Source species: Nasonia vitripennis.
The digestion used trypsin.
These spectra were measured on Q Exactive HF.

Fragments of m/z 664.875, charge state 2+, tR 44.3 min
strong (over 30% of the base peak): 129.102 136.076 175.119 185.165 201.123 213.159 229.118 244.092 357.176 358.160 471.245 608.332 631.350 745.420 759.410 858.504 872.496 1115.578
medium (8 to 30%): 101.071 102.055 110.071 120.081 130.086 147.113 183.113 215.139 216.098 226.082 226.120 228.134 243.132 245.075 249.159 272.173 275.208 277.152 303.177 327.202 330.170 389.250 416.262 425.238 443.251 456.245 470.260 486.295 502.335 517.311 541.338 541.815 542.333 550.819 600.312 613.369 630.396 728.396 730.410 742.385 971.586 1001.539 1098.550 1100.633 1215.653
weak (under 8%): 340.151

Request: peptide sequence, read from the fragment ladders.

Charge 2+ and m/z 664.875 put the neutral mass of the precursor at 1327.735 Da.

y series, read from the C-terminus, beginning at water plus a proton (19.018):
y1 147.113: +128.095 = K
y2 275.208: +128.095 = K
y3 389.250: +114.042 = N
y4 502.335: +113.085 = L/I
y5 630.396: +128.061 = Q
y6 745.420: +115.024 = D
y7 858.504: +113.084 = L/I
y8 971.586: +113.082 = L/I
y9 1100.633: +129.047 = E
y10 1215.653: +115.020 = D
Remaining mass between the last y ion and MH+: 113.09 = L/I

Reading the b ions from the N-terminus, with a proton (1.007) as the start:
b2 229.118: +228.111 = a gap (could be D + L/I, or E + V, or M + P, in either order)
b3 358.160: +129.042 = E
b4 471.245: +113.085 = L/I

Calculated mass 1327.735 Da; matched peptide IDELIDQINKK. The mass differences alone cannot distinguish L from I.

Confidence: confident
Matched peaks: 358.160 = b3, 229.118 = b2, 745.420 = y6, 129.102 = y1-18, 858.504 = y7, 471.245 = b4, 244.092 = internal DQ, 608.332 = y10^2, 201.123 = a2, 357.176 = internal IDQ, 147.113 = y1, 971.586 = y8, 243.132 = internal EL, 215.139 = internal EL-28, 550.819 = y9^2, 245.075 = internal DE, 1100.633 = y9, 1215.653 = y10, 630.396 = y5, 389.250 = y3, 130.086 = y1-17, 216.098 = internal DQ-28, 541.815 = y9-18^2, 443.251 = a4, 228.134 = internal IN, 101.071 = immonium Q, 102.055 = immonium E, 502.335 = y4, 275.208 = y2, 486.295 = y8^2, 470.260 = internal LIDQ, 613.369 = y5-17, 728.396 = y6-17, 340.151 = b3-18